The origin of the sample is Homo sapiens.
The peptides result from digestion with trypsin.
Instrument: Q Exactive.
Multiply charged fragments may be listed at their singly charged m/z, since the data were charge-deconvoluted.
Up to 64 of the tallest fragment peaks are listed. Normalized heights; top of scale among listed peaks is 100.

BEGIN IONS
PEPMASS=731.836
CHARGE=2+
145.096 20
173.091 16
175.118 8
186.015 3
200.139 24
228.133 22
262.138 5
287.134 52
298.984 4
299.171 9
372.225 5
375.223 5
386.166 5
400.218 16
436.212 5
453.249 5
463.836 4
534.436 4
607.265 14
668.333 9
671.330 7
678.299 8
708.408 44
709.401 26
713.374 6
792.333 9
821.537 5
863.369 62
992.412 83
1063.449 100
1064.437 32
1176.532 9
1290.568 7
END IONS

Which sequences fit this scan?
TANLAEANASEEDK
Posterior probability: 0.99

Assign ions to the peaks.
  145.096 a2
  173.091 b2
  200.139 internal NL-28
  228.133 internal NL
  262.138 y2
  287.134 b3
  299.171 internal ANL
  372.225 a4
  386.166 internal AEAN
  400.218 b4
  671.330 b7
  792.333 y7
  863.369 y8
  992.412 y9
  1063.449 y10
  1176.532 y11
  1290.568 y12